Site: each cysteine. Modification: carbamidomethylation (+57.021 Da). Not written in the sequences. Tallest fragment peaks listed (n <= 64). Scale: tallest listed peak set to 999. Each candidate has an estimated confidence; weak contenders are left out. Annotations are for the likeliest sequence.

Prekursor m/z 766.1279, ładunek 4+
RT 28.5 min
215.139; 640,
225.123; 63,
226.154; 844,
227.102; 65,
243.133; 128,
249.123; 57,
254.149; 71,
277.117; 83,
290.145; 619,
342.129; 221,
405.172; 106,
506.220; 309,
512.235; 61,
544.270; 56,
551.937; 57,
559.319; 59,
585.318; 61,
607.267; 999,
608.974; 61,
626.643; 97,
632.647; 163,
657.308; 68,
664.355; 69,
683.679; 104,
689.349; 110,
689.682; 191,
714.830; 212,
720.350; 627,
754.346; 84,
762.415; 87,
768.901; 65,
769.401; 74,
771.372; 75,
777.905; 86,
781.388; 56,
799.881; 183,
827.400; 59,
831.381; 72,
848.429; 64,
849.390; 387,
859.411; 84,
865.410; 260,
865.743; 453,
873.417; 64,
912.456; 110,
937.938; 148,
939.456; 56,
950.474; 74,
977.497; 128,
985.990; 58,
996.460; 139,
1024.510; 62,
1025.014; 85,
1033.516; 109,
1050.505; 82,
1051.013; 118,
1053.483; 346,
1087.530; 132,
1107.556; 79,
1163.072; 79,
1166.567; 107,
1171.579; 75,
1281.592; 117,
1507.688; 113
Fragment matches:
215.14: a2
225.12: b2-H2O
226.15: PK internal
227.10: PE internal
243.13: b2
249.12: FT internal
277.12: FE internal
290.15: y2
342.13: PED internal
405.17: y3
506.22: y4
512.24: PEDLG internal
585.32: b11^2
607.27: y5
632.65: b17^3
689.35: b19^3
689.68: b19^3 M+1
720.35: y6
754.35: y13^2
768.90: b14-H2O^2
769.40: b14-H2O^2 M+1
777.91: b14^2
781.39: b21^3
831.38: y7-H2O
849.39: y7
865.41: y23^3
865.74: y23^3 M+1
937.94: y16-H2O^2
939.46: b17-H2O^2
996.46: y8
1024.51: b19-H2O^2
1025.01: b19-NH3^2
1033.52: b19^2
1053.48: y9
1166.57: y10
1171.58: b21^2
1281.59: y11
1507.69: y13
Candidate: ELPKPPEGAIHFTHPEDLGFEITTDDR - 99%
Chemical formula: C137H205N35O45 | Mass error: -0.1 ppm | Cleavages seen: 14 of 26 | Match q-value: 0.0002 | Protein match: 5,10-methenyltetrahydromethanopterin hydrogenase (hmd, Q50758) | Protein's organism: Methanothermobacter thermautotrophicus | Order taken from the database: E1-L2, P3-K4, P5-H11, F12-H14, P15-E16, D26-R27

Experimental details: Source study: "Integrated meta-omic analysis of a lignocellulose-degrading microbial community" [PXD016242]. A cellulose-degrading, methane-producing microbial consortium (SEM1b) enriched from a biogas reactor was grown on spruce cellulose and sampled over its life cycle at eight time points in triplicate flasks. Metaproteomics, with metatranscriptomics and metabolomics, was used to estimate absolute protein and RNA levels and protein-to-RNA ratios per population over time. Experimental condition: organism: SEM1b microbial consortium (Ruminiclostridium thermocellum, Coprothermobacter proteolyticus, Methanothermobacter thermautotrophicus and others); material: cells from culture; medium: spruce cellulose medium; time: 18 h. Enzyme: trypsin. Mass spectrometer Q Exactive, fragmentation HCD.